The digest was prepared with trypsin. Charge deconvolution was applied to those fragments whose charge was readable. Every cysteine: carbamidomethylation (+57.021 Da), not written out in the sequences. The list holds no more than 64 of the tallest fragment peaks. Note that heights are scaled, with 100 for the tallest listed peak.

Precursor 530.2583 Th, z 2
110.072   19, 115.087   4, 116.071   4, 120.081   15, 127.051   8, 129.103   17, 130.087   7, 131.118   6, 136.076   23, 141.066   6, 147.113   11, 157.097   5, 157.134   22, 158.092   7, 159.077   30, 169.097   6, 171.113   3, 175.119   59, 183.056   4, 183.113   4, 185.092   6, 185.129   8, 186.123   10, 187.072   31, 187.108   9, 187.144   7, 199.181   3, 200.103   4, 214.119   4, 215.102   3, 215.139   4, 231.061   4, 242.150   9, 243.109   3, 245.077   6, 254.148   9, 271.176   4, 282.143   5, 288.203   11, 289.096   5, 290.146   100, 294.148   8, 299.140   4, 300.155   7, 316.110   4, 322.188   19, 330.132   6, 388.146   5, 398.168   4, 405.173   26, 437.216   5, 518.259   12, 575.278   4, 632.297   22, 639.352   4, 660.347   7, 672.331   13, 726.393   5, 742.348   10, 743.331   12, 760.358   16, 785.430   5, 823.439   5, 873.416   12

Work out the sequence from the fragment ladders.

The 2+ precursor ion, m/z 530.2583, has neutral mass 1058.502 Da.

y series, C-terminal end first, starting from the mass of water plus a proton (19.018):
y1 175.119: +156.101 = R
y2 290.146: +115.027 = D
y3 405.173: +115.027 = tentatively D
y4 518.259: +113.086 = L/I
y5 632.297: +114.038 = N
y6 760.358: +128.061 = Q
What is left from the last y ion to MH+: 299.15 = a gap, perhaps L/I + W

b series | from N-terminus | start H+ (1.007):
b? 187.072: +186.065 = a gap, perhaps W, or A + D, or E + G
b? 300.155: +113.083 = L/I

Partial sequence: [186.065 Da]LQNL[115.027 Da]DR. Each L may be isoleucine.

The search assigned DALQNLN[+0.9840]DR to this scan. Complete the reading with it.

The gap of 186.065 is DA, calculated 186.064.
The gap of 115.027 is N[+0.9840], calculated 115.027.
Its calculated mass is 1058.499 Da, and the precursor gives 1058.502.

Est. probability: 0.99
What each peak is: 175.12: y1 +R, 290.15: y2 +D, 405.17: y3 +N[+0.9840], 518.26: y4 +L, 632.30: y5 +N, 760.36: y6 +Q, 187.07: b2 +DA, 300.16: b3 +L, 158.09: y1-NH3, 388.15: y3-NH3, 742.35: y6-H2O, 743.33: y6-NH3, 282.14: b3-H2O, 159.08: a2, 157.13: AL-CO internal, 185.13: AL internal, 231.06: N[+0.9840]D internal, 242.15: LQ internal, 243.11: QN internal